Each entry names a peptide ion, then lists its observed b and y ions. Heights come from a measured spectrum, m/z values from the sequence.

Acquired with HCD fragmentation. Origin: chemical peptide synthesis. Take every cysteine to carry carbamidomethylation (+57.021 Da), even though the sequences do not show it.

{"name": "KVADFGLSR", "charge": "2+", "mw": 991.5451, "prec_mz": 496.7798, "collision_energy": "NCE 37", "masses": [175.119, 228.171, 262.151, 299.208, 375.235, 414.235, 432.257, 579.325, 618.325, 694.352, 765.389, 864.457], "heights": [17, 5, 3, 2, 2, 3, 12, 82, 1, 21, 100, 45], "ion": ["y1+", "b2+", "y2+", "b3+", "y3+", "b4+", "y4+", "y5+", "b6+", "y6+", "y7+", "y8+"]}

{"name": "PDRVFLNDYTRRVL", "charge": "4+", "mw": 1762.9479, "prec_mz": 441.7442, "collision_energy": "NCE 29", "masses": [132.102, 185.098, 234.632, 308.166, 369.188, 404.245, 461.759, 468.257, 479.243, 517.963, 518.780, 556.306, 575.322, 615.325, 648.857, 698.391, 728.409], "heights": [4, 3, 2, 7, 5, 35, 8, 7, 8, 18, 51, 100, 31, 16, 9, 4, 3], "ion": ["y1+", "b3++", "b4++", "b5++", "b3+", "y6++", "y7++", "b4+", "b8++", "y12+++", "y8++", "y13+++", "y9++", "b5+", "y10++", "y11++", "b6+"]}

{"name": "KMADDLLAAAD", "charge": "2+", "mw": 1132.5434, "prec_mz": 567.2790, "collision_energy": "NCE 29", "masses": [134.045, 205.082, 276.119, 331.180, 337.663, 347.156, 394.205, 429.723, 446.207, 460.240, 465.242, 500.760, 561.234, 674.318, 787.402, 858.439, 929.476, 1000.513], "heights": [24, 74, 13, 2, 2, 6, 24, 53, 2, 1, 18, 1, 4, 31, 60, 100, 84, 6], "ion": ["y1+", "y2+", "y3+", "b3+", "b6++", "y4+", "b7++", "b8++", "b4+", "y5+", "b9++", "b10++", "b5+", "b6+", "b7+", "b8+", "b9+", "b10+"]}

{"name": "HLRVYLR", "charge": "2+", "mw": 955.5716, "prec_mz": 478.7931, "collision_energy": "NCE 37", "masses": [175.119, 251.150, 410.264, 550.335, 669.383], "heights": [100, 18, 19, 31, 15], "ion": ["y1+", "b2+", "y6++", "y4+", "b5+"]}

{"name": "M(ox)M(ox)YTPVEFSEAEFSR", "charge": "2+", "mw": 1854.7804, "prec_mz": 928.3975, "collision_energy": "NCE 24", "masses": [175.119, 262.151, 295.078, 409.219, 458.141, 538.262, 559.189, 609.299, 649.307, 699.830, 738.342, 755.310, 825.374, 854.880, 884.353, 972.442, 1031.421, 1101.485, 1200.553, 1297.606, 1318.533, 1398.654, 1447.576, 1561.717], "heights": [2, 3, 26, 4, 19, 3, 45, 7, 5, 1, 3, 6, 9, 1, 3, 14, 2, 21, 2, 100, 1, 21, 2, 14], "ion": ["y1+", "y2+", "b2+", "y3+", "b3+", "y4+", "b4+", "y5+", "y11++", "y12++", "y6+", "b6+", "y7+", "y14++", "b7+", "y8+", "b8+", "y9+", "y10+", "y11+", "b11+", "y12+", "b12+", "y13+"]}

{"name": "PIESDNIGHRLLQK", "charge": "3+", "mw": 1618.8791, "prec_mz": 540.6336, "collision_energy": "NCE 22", "masses": [147.113, 211.144, 340.187, 539.828, 542.246, 640.857, 673.365, 705.378, 737.394, 761.920], "heights": [3, 18, 5, 7, 3, 15, 2, 100, 6, 28], "ion": ["y1+", "b2+", "b3+", "y9++", "b5+", "y11++", "b12++", "y12++", "b13++", "y13++"]}

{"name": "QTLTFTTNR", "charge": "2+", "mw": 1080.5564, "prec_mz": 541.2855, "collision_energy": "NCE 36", "masses": [175.119, 230.114, 289.162, 343.198, 390.210, 491.257, 638.326, 739.373, 852.457, 907.452, 953.505], "heights": [21, 15, 7, 3, 23, 78, 88, 100, 70, 1, 15], "ion": ["y1+", "b2+", "y2+", "b3+", "y3+", "y4+", "y5+", "y6+", "y7+", "b8+", "y8+"]}

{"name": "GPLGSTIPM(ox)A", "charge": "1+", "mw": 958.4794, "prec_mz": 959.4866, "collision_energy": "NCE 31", "masses": [237.090, 268.166, 325.187, 334.143, 513.267, 626.351], "heights": [6, 11, 7, 100, 7, 14], "ion": ["y2+", "b3+", "b4+", "y3+", "b6+", "b7+"]}

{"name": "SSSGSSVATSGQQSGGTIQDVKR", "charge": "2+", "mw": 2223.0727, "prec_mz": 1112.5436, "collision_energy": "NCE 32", "masses": [175.119, 402.282, 493.189, 517.309, 645.368, 758.452, 816.919, 916.521, 973.543, 1025.488, 1025.512, 1060.575, 1188.633, 1373.713, 1460.745, 1561.793, 1632.830], "heights": [46, 52, 23, 40, 26, 23, 31, 35, 25, 39, 39, 71, 41, 93, 100, 92, 81], "ion": ["y1+", "y3+", "b6+", "y4+", "y5+", "y6+", "y16++", "y8+", "y9+", "b22++", "y21++", "y10+", "y11+", "y13+", "y14+", "y15+", "y16+"]}